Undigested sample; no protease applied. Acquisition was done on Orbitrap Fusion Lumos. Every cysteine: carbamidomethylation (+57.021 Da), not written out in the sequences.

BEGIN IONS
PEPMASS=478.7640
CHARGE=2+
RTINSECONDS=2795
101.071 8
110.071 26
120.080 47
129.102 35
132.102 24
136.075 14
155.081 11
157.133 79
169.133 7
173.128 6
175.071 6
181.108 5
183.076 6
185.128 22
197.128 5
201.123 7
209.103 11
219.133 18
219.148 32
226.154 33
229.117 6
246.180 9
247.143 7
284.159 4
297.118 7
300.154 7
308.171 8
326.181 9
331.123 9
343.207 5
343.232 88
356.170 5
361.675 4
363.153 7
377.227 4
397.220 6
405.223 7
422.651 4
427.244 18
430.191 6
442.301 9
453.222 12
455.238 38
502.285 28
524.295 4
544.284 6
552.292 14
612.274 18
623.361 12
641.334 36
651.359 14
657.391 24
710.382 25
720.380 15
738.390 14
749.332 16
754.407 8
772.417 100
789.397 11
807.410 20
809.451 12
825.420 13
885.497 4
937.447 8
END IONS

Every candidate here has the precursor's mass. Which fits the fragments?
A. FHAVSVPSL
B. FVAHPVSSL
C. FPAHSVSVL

Option B. Match counts for b and y ions: 10 for A, 13 for B and 5 for C.

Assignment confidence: high, 99%
Peak assignments: 110.071 is imm H | 120.080 is imm F | 132.102 is y1 | 201.123 is y2-H2O | 219.133 is y2 | 219.148 is a2 | 247.143 is b2 | 284.159 is internal PVS | 308.171 is internal VAH | 326.181 is b6++ | 405.223 is y8++ | 427.244 is a4 | 455.238 is b4 | 502.285 is y5 | 524.295 is a5 | 552.292 is b5 | 623.361 is a6 | 651.359 is b6 | 710.382 is y7 | 720.380 is b7-H2O | 738.390 is b7 | 807.410 is b8-H2O | 809.451 is y8 | 825.420 is b8